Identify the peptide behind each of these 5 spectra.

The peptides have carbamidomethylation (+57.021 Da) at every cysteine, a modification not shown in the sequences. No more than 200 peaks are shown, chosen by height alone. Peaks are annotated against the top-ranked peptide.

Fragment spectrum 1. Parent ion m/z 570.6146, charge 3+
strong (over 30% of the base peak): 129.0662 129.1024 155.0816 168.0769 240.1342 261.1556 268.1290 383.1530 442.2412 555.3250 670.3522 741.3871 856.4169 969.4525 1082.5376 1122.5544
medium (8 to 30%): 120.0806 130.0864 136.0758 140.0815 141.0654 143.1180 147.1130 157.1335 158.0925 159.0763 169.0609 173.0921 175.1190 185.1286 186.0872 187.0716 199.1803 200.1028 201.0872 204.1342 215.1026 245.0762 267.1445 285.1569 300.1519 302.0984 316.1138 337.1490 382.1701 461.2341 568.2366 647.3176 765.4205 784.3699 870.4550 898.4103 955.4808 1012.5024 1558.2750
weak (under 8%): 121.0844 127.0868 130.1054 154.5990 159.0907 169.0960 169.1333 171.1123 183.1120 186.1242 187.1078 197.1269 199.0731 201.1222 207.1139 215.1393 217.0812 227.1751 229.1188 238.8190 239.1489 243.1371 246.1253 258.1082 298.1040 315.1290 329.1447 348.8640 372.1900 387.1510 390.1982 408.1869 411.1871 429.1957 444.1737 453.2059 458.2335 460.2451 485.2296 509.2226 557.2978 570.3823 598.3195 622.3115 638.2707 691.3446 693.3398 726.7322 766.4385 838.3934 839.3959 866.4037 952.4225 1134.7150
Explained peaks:
129.07	b2+
129.10	y1-H2O+
130.09	y1-NH3+
130.11	y1-H2O+ isotope
147.11	y1+
159.09	immonium W
186.12	y2-H2O+
187.11	y2-NH3+
200.10	b3+
204.13	y2+
258.11	internal GAE
261.16	y3+
298.10	internal AED-H2O
315.13	internal AEGG
316.11	internal AED
329.14	b4+
372.19	y4-H2O+
387.15	internal AEDA
390.20	y4+
429.20	internal EDAI
444.17	b5+
461.23	y5+
485.23	y9++
509.22	internal ANHW
598.32	y11++
647.32	y6+
691.34	y13++
741.39	b8+
784.37	y7+
898.41	y8+
952.42	y9-NH3+
969.45	y9+
1082.54	y10+
Likeliest peptide: AGAEDAILANHWAEGGK
How sure: high
Monoisotopic mass: 1708.8169 Da; Intensity explained: 31%; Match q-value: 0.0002; Residues whose order the peaks leave open: A1-G2

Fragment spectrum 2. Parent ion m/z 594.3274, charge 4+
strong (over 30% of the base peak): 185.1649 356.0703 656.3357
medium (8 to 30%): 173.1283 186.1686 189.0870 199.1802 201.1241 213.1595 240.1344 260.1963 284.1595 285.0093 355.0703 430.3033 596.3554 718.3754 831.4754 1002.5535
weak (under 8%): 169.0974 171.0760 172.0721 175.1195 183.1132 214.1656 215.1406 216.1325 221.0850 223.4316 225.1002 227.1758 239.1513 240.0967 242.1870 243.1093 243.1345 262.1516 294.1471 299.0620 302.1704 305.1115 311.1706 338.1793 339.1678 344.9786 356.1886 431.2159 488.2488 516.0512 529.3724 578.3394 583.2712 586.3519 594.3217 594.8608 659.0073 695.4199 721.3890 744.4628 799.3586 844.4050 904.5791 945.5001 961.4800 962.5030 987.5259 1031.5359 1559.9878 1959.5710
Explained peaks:
185.16	a2+
186.17	a2+ isotope
213.16	b2+
242.19	y2-H2O+
260.20	y2+
284.16	internal TSI-H2O
302.17	internal TSI
430.30	y4+
431.22	internal TSIE
529.37	y5+
594.32	parent++++
721.39	y20+++
744.46	y7+
987.53	y18++
1002.55	y10+
Likeliest peptide: IVTSIEQKEESKGNSSQVGLIK
How sure: fairly high
Monoisotopic mass: 2373.2751 Da; Intensity explained: 40%; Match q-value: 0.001; Residues whose order the peaks leave open: I1-V2, T3-S4, I5-K12, G13-S15, S16-Q17, G19-L20, I21-K22

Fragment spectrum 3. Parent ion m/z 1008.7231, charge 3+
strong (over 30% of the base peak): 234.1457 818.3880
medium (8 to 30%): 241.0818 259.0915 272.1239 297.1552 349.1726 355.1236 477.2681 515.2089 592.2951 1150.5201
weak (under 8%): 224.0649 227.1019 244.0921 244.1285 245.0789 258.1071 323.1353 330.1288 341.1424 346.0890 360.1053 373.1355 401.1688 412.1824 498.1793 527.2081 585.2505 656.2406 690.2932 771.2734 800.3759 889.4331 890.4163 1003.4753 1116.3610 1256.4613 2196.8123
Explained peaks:
227.10	internal PE
234.15	y2+
241.08	internal EE-H2O
244.09	internal EN
244.13	a3+
245.08	internal DE
259.09	internal EE
272.12	b3+
297.16	internal PAQ
330.13	internal AEE
346.09	internal DDD
349.17	y3+
355.12	internal EEN-H2O
360.11	internal DDE
373.14	internal EEN
401.17	b4+
412.18	internal ENPA
477.27	y4+
498.18	b5-NH3+
515.21	b5+
527.21	internal PAQDD
585.25	internal PEDKD
592.30	y5+
800.38	y7-H2O+
818.39	y7+
889.43	y8+
1003.48	y9+
1150.52	y10+
2196.81	y19-NH3+
Likeliest peptide: AAEENPAQDDEDDDDEDFNAPEDKDSK
How sure: fairly high
Monoisotopic mass: 3023.1548 Da; Intensity explained: 87%; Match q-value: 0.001; Residues whose order the peaks leave open: A1-E3, P6-D17, P21-E22, S26-K27

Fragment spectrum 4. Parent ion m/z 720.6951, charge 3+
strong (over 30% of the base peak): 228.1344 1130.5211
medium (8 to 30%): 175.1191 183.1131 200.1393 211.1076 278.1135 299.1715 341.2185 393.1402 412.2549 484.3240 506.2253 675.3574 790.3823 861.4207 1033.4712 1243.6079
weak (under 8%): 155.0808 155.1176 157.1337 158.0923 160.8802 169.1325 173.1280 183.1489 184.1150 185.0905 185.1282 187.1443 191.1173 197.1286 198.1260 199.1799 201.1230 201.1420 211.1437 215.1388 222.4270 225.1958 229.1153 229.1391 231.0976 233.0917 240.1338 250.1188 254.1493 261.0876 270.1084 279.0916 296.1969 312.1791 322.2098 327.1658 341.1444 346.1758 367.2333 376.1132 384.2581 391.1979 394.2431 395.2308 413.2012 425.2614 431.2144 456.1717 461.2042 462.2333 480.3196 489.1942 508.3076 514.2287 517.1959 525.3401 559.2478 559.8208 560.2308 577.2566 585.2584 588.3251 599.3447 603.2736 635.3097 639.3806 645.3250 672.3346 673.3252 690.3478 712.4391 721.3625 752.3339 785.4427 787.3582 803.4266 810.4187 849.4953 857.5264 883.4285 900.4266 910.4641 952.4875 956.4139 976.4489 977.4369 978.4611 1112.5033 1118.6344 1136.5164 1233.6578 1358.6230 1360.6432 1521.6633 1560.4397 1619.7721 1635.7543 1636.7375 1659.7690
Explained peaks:
155.08	internal PG
157.13	internal LA-CO
158.09	y1-NH3+
175.12	y1+
183.15	internal LP-CO
185.13	internal LA
200.14	a2+
201.14	a2+ isotope
211.11	b2-NH3+
211.14	internal LP
228.13	b2+
229.14	b2+ isotope
250.12	internal NY-CO
270.11	internal PGD
278.11	internal NY
299.17	internal NLA
312.18	y2+
341.14	internal PGDA
341.22	b3+
384.26	a4+
391.20	internal INY
393.14	internal NYD
394.24	b4-H2O+
395.23	b4-NH3+
412.25	b4+
425.26	y3+
431.21	y7++
456.17	internal PGDAD
462.23	internal AINY
506.23	internal INYD
508.31	b5-NH3+
525.34	b5+
588.33	y4+
639.38	b6+
675.36	y5+
790.38	y6+
861.42	y7+
976.45	y8+
1033.47	y9+
1112.50	y10-H2O+
1130.52	y10+
1243.61	y11+
1358.62	y12+
1635.75	y14+
Likeliest peptide: INLAINYDLPGDADSYLHR
How sure: high
Monoisotopic mass: 2159.0647 Da; Intensity explained: 78%; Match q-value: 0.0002; Residues whose order the peaks leave open: I1-N2

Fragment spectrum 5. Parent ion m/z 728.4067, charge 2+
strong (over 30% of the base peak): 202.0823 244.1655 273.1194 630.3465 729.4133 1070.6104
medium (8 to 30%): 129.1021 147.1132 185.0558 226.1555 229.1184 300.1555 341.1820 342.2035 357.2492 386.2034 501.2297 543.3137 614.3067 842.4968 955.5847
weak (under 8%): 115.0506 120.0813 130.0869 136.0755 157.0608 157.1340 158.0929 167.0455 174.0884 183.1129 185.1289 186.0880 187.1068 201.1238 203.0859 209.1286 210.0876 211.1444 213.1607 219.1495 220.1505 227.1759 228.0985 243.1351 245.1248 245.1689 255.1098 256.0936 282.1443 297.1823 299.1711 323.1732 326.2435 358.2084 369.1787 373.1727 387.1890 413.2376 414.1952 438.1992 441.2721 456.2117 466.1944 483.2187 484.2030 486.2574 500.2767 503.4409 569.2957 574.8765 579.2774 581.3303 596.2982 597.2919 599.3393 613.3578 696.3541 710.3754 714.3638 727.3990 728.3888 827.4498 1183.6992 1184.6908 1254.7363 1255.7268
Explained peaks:
129.10	y1-H2O+
130.09	y1-NH3+
147.11	y1+
157.13	internal AI-CO
158.09	internal NA-CO
174.09	a2+
185.06	b2-NH3+
185.13	internal AI
186.09	internal NA
187.11	internal VS
201.12	internal ID-CO
202.08	b2+
203.09	b2+ isotope
211.14	internal LP
213.16	internal LV
226.16	y2-H2O+
227.18	internal LL
229.12	internal ID
243.14	internal EL
244.17	y2+
245.12	a3+
245.17	y2+ isotope
255.11	b3-H2O+
256.09	b3-NH3+
273.12	b3+
299.17	internal NAI
300.16	internal AID
326.24	internal LLV
342.20	internal IDL
357.25	y3+
358.21	a4+
369.18	b4-NH3+
373.17	internal VSGE
386.20	b4+
387.19	internal SGEL
413.24	y8-NH3++
414.20	internal NAID
441.27	internal DLLV
483.22	b5-H2O+
484.20	b5-NH3+
501.23	b5+
543.31	y5+
596.30	b6-H2O+
597.29	b6-NH3+
630.35	y6+
710.38	b7-NH3+
842.50	y8+
955.58	y9+
1070.61	y10+
1183.70	y11+
1254.74	y12+
Likeliest peptide: SNAIDLLVSGELPK
How sure: high
Monoisotopic mass: 1454.7981 Da; Intensity explained: 79%; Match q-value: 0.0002; Residues whose order the peaks leave open: S1-N2, L7-V8, G10-E11

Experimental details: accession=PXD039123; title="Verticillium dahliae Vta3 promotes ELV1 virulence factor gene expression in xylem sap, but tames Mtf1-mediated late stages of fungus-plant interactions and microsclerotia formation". The specimen is from Verticillium dahliae JR2. Cleavage enzyme: trypsin. Instrument: Q Exactive HF. Fragment m/z values are singly charged equivalents where a charge could be assigned, and as recorded otherwise.